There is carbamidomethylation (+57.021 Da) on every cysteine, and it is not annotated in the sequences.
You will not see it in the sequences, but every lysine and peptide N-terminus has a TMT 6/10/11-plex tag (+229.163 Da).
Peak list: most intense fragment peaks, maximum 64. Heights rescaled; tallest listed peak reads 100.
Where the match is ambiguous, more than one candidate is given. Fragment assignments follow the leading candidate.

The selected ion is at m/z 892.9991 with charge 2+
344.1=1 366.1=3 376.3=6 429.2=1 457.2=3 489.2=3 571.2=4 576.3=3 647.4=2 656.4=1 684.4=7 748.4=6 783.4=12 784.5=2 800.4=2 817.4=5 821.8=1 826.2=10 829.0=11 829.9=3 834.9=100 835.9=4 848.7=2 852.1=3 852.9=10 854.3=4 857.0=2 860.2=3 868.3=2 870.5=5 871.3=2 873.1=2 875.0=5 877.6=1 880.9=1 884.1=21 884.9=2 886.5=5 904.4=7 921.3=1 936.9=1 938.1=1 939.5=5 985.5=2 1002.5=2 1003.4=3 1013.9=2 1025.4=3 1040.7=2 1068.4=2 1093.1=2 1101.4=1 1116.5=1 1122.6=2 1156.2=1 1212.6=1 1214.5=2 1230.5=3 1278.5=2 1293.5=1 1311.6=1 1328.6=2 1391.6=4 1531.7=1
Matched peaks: 884.1 (prec-H2O^2); 783.4 (b5); 684.4 (b4); 904.4 (y7-H3PO4); 748.4 (y5); 376.3 (y1); 817.4 (y6-H3PO4); 870.5 (b6); 939.5 (b7-H3PO4); 1391.6 (b11-H2O); 571.2 (b3); 1003.4 (y8-H3PO4); 576.3 (y3); 457.2 (b2); 489.2 (y2); 784.5 (b5 iso1); 871.3 (b6 iso1); 647.4 (y4)
Candidates, best first:
1. NLNLVSS[+79.9663]TASIK - good, 90%
2. NLNLVS[+79.9663]STASIK - speculative, 10%
Formula: C69[13C]8H136N17[15N]2O26P
Calculated mass: 1783.9851 Da
Error: -0.8 ppm
Backbone bonds with an ion: 10 of 11
From protein: Rho GTPase-activating protein 35 (ARHGAP35, Q9NRY4)
Measured neutral mass: 1783.984 Da
Order taken from the database: N1-L2

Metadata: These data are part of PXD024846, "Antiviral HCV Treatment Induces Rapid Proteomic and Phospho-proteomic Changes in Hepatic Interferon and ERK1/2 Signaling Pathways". Sample origin: Homo sapiens. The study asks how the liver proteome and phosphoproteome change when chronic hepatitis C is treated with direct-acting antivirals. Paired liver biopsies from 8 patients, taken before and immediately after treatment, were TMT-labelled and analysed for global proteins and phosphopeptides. The sample: material: liver biopsy; clinical group: chronic hepatitis C virus infection; treatment: before and after direct-acting antiviral therapy mixed in TMT plex. The mass spectrometer used for acquisition was Orbitrap Fusion. The fragment scans are low resolution (about ±0.5 m/z).